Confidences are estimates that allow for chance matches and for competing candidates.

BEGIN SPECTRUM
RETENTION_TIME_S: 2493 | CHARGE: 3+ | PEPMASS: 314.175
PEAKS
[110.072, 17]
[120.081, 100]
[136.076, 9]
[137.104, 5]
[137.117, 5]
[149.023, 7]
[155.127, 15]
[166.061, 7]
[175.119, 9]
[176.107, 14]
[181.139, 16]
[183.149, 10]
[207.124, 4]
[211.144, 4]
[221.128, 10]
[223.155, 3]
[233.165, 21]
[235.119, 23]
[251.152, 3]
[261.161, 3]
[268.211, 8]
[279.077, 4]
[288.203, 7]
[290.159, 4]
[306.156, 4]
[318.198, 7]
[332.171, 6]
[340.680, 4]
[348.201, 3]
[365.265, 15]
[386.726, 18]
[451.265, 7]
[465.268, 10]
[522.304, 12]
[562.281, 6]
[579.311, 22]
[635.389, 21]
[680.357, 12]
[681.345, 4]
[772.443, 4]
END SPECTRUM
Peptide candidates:
  IFTNFHR[Label:13C(6)] (weak, 50%)
  LFTNFHR[Label:13C(6)] (weak, 50%)
Precursor neutral mass: 939.503 Da
Annotation, assuming the first: y1 = 181.139, y2 = 318.198, y3 = 465.268, y4 = 579.311, y4++ = 290.159, y5 = 680.357, y5++ = 340.680, b2 = 261.161, y4-NH3 = 562.281, y5-NH3++ = 332.171, a2 = 233.165, immonium H = 110.072, immonium F = 120.081

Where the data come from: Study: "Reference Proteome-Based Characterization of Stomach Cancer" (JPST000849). This sample is of Homo sapiens origin. Conditions of this sample: strain: SNU-1; material: cells; health: stomach cancer; fraction: fraction 7. Protease for the digest: trypsin. MS2 spectra: HCD, acquired on Q Exactive.